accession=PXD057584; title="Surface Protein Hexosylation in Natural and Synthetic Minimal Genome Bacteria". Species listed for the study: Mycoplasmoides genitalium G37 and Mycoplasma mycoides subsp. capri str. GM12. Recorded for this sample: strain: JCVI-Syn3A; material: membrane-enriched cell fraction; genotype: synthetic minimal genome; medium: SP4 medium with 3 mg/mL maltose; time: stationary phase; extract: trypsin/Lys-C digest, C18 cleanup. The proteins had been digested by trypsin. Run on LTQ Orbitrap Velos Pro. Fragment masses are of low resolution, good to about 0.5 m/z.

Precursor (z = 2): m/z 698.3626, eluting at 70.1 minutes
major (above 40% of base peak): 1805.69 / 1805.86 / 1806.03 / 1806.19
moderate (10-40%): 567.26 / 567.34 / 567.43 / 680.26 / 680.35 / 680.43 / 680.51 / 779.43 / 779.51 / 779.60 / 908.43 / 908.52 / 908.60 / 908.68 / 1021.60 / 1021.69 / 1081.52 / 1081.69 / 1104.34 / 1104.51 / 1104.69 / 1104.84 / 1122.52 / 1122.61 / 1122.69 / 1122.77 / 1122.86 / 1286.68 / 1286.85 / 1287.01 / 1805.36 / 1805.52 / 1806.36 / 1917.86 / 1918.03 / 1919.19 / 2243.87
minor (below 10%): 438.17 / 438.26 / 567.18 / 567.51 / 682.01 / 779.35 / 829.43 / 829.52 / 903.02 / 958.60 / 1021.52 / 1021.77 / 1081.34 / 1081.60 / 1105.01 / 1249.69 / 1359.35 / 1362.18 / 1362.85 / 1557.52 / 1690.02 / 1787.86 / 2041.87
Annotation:
438.26  y3 +YQK
567.34  y4 +E
680.43  y5 +I
779.51  y6 +V
908.52  y7 +E
1021.60  y8 +L
1122.69  y9 +T
829.52  b7
958.60  b8 +E
1249.69  b10 +YQ
1104.69  y9-H2O or b9-NH3
First choice: LC(+57.02)TLEVIEYQK
Estimated confidence: 90%
Elemental formula: C62H102N14O20S
Theoretical neutral mass: 1394.7116 Da
Precursor error: -0.6 ppm
Intensity explained: 18%
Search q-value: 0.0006
Peptide ends: one end was not made by the enzyme